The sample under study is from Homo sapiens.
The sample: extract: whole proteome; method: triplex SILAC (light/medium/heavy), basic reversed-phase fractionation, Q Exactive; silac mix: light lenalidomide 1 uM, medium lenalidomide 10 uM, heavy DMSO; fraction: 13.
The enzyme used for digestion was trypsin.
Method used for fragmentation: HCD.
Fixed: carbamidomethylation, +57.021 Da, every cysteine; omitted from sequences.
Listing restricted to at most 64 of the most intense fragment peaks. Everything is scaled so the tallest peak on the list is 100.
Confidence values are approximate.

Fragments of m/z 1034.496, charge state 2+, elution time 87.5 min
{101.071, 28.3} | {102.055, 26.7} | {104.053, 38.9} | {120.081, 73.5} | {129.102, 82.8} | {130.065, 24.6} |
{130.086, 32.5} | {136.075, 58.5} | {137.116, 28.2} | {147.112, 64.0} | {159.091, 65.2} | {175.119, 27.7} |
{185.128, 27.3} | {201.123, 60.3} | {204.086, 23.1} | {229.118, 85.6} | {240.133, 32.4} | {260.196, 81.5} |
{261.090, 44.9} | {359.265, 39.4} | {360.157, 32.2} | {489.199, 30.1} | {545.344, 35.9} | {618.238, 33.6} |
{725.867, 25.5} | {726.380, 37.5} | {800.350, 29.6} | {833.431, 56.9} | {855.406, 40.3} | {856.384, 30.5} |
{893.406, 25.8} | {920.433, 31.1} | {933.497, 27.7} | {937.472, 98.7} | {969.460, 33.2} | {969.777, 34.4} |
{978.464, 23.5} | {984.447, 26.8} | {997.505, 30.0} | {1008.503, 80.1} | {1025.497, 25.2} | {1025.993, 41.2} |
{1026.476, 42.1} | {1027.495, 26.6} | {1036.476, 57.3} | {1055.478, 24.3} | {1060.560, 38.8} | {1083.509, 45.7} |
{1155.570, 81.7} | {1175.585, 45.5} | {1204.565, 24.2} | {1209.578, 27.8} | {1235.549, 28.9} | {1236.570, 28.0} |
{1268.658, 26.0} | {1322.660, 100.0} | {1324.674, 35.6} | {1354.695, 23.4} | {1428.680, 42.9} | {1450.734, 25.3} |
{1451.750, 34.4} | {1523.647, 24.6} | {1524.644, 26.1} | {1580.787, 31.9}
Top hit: DLMEEKFDQVCQWVLK (99%)
Explained intensity: 51%; Cleavages seen: 12 of 15; Protein: Serine/threonine-protein kinase mTOR (MTOR, P42345); Position in protein: 364-379; Organism: Homo sapiens; Measured neutral mass: 2066.977 Da; Residues the ladder does not order: D1-L2, Q9-V10, C11-Q12
Fragment assignments: 1322.660 is y10, 229.118 is b2, 129.102 is y1-H2O, 260.196 is y2, 120.081 is immonium F, 159.091 is immonium W, 147.112 is y1, 201.123 is a2, 833.431 is y6, 1175.585 is y9, 261.090 is int ME, 1025.993 is parent-NH3(2+), 359.265 is y3, 104.053 is immonium M, 1060.560 is y8, 545.344 is y4, 618.238 is b5, 130.086 is y1-NH3, 360.157 is b3, 920.433 is y14(2+), 489.199 is b4, 1235.549 is b10, 101.071 is immonium Q, 102.055 is immonium E, 1524.644 is b12 iso1, 893.406 is b7, 1450.734 is y11, 1025.497 is parent-H2O(2+), 1523.647 is b12